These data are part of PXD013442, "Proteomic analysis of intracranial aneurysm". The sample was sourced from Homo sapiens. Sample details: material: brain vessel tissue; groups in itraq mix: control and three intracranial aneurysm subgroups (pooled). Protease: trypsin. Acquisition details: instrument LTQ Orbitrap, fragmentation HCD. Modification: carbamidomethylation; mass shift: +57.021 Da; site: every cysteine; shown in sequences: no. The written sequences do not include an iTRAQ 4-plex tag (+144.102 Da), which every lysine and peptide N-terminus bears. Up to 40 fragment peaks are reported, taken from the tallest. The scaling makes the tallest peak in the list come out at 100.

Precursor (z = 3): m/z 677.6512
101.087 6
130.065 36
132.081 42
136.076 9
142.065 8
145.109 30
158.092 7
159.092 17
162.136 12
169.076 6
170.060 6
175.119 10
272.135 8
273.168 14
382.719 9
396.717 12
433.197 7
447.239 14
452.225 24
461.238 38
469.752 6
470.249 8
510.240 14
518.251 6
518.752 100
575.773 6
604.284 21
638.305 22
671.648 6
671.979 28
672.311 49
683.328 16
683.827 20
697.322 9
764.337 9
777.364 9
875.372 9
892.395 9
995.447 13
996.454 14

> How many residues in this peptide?
The peptide has 14 residues.

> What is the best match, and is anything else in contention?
{"QCSKEDGGGWWYNR": "near certain"}

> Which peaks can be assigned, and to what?
175.119 y1, 452.225 y3, 638.305 y4, 995.447 y8, 273.168 b1, 433.197 b2, 396.717 b4^2+, 461.238 b5^2+, 518.752 b6^2+, 575.773 b8^2+, 604.284 b9^2+, 697.322 b10^2+, 158.092 y1-NH3, 272.135 y2-NH3, 510.240 b6-NH3^2+, 671.648 p-H2O^3+, 671.979 p-NH3^3+, 136.076 imm Y, 159.092 imm W, 145.109 tag ion, 672.311 p-NH3^3+ 13C, 996.454 y8 13C